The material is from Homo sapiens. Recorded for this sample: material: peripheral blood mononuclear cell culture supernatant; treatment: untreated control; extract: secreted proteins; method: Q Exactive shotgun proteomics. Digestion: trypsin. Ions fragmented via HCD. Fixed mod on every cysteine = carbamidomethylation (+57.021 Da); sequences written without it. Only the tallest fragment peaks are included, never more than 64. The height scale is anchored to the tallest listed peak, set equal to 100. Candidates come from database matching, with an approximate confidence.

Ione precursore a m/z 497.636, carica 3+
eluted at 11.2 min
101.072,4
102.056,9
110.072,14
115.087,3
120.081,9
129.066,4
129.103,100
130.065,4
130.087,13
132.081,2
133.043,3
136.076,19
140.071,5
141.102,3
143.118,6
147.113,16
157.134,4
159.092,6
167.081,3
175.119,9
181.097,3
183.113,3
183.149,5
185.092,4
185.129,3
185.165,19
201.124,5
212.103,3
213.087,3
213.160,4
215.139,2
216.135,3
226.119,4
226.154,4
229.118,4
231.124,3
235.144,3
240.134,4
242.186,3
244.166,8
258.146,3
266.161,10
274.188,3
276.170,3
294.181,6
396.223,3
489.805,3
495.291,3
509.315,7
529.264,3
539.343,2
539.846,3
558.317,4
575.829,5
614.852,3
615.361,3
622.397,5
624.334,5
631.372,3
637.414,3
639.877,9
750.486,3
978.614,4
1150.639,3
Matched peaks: 147.113: y1, 294.181: y2, 509.315: y4, 622.397: y5, 750.486: y6, 978.614: y8, 489.805: y8²⁺, 1150.639: y10, 575.829: y10²⁺, 639.877: y11²⁺, 213.160: b2, 129.103: y1-H2O, 130.087: y1-NH3, 276.170: y2-H2O, 631.372: y11-NH3²⁺, 495.291: b5-H2O, 185.165: a2, 102.056: E immonium, 120.081: F immonium
Best candidate: VLKGDVEKLSKFK (99%)
Chemical formula: C69H119N17O19
Monoisotopic mass: 1489.8868 Da
Protein: Actin-related protein 2 (ACTR2, P61160)